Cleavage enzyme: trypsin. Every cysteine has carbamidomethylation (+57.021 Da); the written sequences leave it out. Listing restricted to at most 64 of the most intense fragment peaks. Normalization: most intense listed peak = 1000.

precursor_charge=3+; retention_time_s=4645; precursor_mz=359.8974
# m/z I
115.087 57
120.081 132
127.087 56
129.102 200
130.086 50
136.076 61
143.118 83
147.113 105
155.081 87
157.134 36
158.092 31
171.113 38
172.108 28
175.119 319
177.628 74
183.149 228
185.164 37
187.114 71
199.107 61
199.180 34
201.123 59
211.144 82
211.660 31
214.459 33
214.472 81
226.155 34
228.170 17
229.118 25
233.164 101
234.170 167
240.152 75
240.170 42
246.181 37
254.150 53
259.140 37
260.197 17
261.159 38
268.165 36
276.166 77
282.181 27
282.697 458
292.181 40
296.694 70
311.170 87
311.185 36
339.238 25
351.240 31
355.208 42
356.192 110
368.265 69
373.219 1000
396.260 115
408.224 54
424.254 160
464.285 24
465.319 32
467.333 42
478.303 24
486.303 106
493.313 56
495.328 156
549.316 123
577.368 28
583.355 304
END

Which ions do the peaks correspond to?
mz,ion
373.219,y3
175.119,y1
583.355,y5
495.328,b5
396.260,internal-KGPI
356.192,y3-NH3
486.303,y4
155.081,internal-GP
211.144,b2-NH3
276.166,y2
187.114,y3++
296.694,b6++
199.107,internal-PT
127.087,internal-GP-CO
467.333,a5
355.208,y3-H2O
292.181,y5++
171.113,internal-PT-CO
259.140,y2-NH3
268.165,b3-NH3
158.092,y1-NH3
478.303,b5-NH3
228.170,b2

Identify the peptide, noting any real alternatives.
{"VKGPIPLPTR": "98%"}

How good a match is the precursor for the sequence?
The error is -0.2 ppm relative to the theoretical m/z of 359.8975.

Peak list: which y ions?
y1, y2, y3, y4 and y5.